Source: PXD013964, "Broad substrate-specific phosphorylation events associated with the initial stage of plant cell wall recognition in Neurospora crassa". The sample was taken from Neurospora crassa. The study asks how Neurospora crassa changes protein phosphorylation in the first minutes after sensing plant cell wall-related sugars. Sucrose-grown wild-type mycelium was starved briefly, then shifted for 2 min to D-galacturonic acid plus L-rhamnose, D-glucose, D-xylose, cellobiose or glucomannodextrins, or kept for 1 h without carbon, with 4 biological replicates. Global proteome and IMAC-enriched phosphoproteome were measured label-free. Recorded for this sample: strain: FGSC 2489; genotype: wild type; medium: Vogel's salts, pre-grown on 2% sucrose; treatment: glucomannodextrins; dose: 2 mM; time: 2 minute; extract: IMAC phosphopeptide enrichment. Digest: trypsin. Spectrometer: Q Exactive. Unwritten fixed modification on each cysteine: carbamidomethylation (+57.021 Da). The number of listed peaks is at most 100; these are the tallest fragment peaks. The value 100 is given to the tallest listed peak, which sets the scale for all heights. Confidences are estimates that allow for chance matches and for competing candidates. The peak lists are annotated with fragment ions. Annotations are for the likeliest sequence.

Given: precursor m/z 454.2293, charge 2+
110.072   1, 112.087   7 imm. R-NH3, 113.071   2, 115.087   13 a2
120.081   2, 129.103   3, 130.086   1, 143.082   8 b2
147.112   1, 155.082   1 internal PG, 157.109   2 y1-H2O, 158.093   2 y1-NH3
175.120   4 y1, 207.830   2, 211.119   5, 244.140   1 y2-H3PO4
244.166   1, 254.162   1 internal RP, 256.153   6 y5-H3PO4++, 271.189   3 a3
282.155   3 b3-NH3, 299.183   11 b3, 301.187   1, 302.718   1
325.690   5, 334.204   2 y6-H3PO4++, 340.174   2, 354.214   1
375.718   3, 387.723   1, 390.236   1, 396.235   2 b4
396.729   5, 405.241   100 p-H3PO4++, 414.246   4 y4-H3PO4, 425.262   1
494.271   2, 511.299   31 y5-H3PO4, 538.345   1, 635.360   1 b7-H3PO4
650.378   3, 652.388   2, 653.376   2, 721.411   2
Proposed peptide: AARPGLS(+79.97)R
Assignment confidence: 0.99
Not ruled out: none
Modified residues: phosphorylation on S7; Elemental formula: C34H63N14O13P; Calculated mass: 906.4437 Da; Error: +0.4 ppm; Bond coverage: 4 of 7; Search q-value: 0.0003; Protein match: Phosphatidylserine decarboxylase proenzyme 2 (PSD2, Q1K8E2); Observed mass: 906.444 Da; Order not fixed by the main ion series: G5-S7